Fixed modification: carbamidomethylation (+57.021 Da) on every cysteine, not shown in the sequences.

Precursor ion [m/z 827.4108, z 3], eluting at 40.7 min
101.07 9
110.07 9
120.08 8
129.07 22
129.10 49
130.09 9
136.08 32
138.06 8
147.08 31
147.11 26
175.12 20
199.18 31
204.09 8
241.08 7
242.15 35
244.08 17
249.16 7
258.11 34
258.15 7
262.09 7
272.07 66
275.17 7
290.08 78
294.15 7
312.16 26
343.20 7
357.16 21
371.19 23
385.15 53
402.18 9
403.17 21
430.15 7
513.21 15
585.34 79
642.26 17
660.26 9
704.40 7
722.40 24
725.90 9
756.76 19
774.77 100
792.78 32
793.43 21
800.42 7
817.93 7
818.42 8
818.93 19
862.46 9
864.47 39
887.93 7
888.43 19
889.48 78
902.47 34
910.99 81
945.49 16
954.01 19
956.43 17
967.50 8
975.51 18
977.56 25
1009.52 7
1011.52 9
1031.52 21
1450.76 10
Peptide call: ECIQEPSSVSQ(deam)TRIAAHPNVQK 0.98
Modified residues: deamidation on Q11 | Theoretical neutral mass: 2479.2125 Da | Matched intensity: 56% | Cleavages seen: 13 of 21 | Protein match: Utrophin (UTRN, P46939)
Identified fragments:
101.07 9 immonium Q
110.07 9 immonium H
120.08 8 none
129.07 22 none
129.10 49 y1-H2O
130.09 9 y1-NH3
136.08 32 none
138.06 8 none
147.08 31 none
147.11 26 y1
175.12 20 none
199.18 31 none
204.09 8 none
241.08 7 none
242.15 35 int(IQ)
244.08 17 none
249.16 7 none
258.11 34 int(QE)
258.15 7 y2-NH3
262.09 7 a2
272.07 66 b2-H2O
275.17 7 y2
290.08 78 b2
294.15 7 none
312.16 26 none
343.20 7 none
357.16 21 none
371.19 23 int(IQE)
385.15 53 b3-H2O
402.18 9 int(CIQ)
403.17 21 b3
430.15 7 none
513.21 15 b4-H2O
585.34 79 y5
642.26 17 b5-H2O
660.26 9 b5
704.40 7 none
722.40 24 y6
725.90 9 y13 2+
756.76 19 none
774.77 100 none
792.78 32 none
793.43 21 y7
800.42 7 none
817.93 7 none
818.42 8 none
818.93 19 none
862.46 9 y16 2+
864.47 39 y8
887.93 7 none
888.43 19 none
889.48 78 none
902.47 34 y17-NH3 2+
910.99 81 y17 2+
945.49 16 none
954.01 19 none
956.43 17 none
967.50 8 none
975.51 18 y18 2+
977.56 25 y9
1009.52 7 none
1011.52 9 none
1031.52 21 none
1450.76 10 y13

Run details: The sample comes from Homo sapiens. The sample: material: kidney tissue; method: LC-MS/MS, Q Exactive HF. Protease used: trypsin. Ion dissociation was performed by HCD.